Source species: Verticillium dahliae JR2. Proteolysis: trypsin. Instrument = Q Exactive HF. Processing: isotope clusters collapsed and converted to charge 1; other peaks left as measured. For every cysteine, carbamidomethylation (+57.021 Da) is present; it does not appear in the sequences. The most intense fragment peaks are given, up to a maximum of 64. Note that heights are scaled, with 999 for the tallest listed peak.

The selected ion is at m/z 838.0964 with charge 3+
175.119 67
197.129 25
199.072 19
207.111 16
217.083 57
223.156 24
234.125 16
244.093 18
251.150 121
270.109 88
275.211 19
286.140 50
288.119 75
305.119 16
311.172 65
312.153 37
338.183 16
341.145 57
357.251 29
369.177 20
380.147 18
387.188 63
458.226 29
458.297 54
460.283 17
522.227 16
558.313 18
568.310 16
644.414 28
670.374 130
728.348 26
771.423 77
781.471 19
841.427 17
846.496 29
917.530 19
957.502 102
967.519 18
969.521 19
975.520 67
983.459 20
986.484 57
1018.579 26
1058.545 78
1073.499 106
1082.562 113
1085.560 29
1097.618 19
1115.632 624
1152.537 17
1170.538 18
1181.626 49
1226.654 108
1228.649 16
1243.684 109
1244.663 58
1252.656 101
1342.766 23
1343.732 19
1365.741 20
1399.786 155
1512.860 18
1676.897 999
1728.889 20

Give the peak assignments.
270.109 -> ADT-H2O internal; 275.211 -> y2; 286.140 -> b3; 288.119 -> ADT internal; 369.177 -> b4-H2O; 380.147 -> YDT internal; 387.188 -> b4; 458.226 -> b5; 558.313 -> y10++; 846.496 -> y7; 917.530 -> y8; 1018.579 -> y9; 1097.618 -> y10-H2O; 1115.632 -> y10; 1152.537 -> b11-H2O; 1170.538 -> b11; 1226.654 -> y11-NH3; 1243.684 -> y11; 1342.766 -> y12; 1399.786 -> y13; 1512.860 -> y14

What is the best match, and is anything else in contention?
  VADTAYYDTLGVQPTASELEIKK: 0.99

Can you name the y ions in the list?
y2, y7, y8, y9, y10, y11, y12, y13 and y14.

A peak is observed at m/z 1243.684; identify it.
Ion: y11. m/z: 1243.684. Corresponds to the last 11 residues (QPTASELEIKK), charge 1+.

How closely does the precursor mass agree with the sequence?
Theoretical m/z = 838.0988, thus error = -2.8 ppm.